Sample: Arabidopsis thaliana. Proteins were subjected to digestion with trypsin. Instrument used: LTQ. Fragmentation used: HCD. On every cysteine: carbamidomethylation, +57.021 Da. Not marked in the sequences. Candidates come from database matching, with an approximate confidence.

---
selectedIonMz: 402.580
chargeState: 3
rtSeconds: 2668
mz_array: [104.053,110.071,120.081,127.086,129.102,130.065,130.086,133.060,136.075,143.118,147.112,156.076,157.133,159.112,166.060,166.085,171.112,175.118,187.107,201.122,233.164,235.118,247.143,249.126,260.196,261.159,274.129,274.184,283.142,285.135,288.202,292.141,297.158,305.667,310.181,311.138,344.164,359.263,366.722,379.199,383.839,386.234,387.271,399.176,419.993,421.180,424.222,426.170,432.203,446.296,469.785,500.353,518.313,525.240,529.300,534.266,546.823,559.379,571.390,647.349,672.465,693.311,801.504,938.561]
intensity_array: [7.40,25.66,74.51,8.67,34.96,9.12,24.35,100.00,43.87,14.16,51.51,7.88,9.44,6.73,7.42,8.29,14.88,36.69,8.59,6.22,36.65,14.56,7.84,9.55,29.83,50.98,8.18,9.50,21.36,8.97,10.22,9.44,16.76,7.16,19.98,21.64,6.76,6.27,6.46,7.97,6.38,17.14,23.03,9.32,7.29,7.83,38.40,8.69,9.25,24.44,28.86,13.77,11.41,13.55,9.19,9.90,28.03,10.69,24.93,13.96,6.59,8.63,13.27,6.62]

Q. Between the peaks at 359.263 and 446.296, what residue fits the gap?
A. The spacing comes out at 87.033. That corresponds to serine (S), residue mass 87.032.

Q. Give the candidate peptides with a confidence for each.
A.
* LGPHELLSVLK (prob. 0.99)

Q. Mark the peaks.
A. 110.071 Imm-H, 129.102 y1-H2O, 130.086 y1-NH3, 143.118 a2, 147.112 y1, 171.112 b2, 260.196 y2, 292.141 GPH internal, 359.263 y3, 421.180 GPHE internal, 446.296 y4, 469.785 y8²⁺, 518.313 y9²⁺, 534.266 b5, 546.823 y10²⁺, 559.379 y5, 647.349 b6, 672.465 y6, 801.504 y7, 938.561 y8

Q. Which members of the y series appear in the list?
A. y1, y2, y3, y4, y5, y6, y7, y8, y9 and y10.

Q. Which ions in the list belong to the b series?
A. b2, b5 and b6.

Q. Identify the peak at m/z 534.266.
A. m/z 534.266 is assigned as b5, that is, the first 5 residues (LGPHE), charge 1+.